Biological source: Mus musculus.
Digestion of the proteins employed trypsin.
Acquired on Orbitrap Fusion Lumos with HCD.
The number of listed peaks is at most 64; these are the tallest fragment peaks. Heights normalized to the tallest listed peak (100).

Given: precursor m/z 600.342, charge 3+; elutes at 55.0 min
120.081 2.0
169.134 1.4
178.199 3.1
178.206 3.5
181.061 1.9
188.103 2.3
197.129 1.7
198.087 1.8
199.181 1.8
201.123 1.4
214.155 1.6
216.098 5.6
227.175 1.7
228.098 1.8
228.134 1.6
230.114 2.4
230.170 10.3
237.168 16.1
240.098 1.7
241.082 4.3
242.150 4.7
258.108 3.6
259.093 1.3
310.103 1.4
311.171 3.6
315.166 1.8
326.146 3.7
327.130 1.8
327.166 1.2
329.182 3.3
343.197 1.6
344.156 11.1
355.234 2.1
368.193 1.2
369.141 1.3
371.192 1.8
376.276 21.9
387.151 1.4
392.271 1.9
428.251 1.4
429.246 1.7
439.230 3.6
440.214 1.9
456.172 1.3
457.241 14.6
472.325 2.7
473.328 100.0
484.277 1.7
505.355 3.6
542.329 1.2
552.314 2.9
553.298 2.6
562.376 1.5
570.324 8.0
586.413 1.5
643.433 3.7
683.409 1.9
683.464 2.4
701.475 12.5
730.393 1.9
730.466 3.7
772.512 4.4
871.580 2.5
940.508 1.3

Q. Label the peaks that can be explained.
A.
- a2, 188.103
- b2-H2O, 198.087
- int. II-CO, 199.181
- int. QI-CO, 214.155
- b2, 216.098
- int. II, 227.175
- int. TQ, 230.114
- tag ion, 230.170
- y2++, 237.168
- int. QE-H2O, 240.098
- int. EE-H2O, 241.082
- int. QI, 242.150
- int. QE, 258.108
- int. EE, 259.093
- b3-H2O, 326.146
- b3-NH3, 327.130
- int. TQI, 343.197
- b3, 344.156
- int. QII, 355.234
- int. QEE-H2O, 369.141
- int. IQE, 371.192
- y1, 376.276
- int. QEE, 387.151
- a4, 429.246
- b4-H2O, 439.230
- b4-NH3, 440.214
- b4, 457.241
- y2, 473.328
- int. IIQE, 484.277
- a5, 542.329
- b5-H2O, 552.314
- b5-NH3, 553.298
- b5, 570.324
- y3, 586.413
- y4, 643.433
- b6, 683.409
- y5, 730.466
- b8, 940.508

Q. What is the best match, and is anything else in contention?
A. NTQIIIQEESGIPK[TMT6plex] [99%]

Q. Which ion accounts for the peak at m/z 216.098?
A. Assignment for m/z 216.098: b2, i.e. the first 2 residues (NT), charge 1+.

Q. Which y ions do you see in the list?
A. y1, y2, y3, y4 and y5.

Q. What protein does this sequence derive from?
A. Methylmalonyl-CoA mutase, mitochondrial (Mmut, P16332), residues 405 to 418.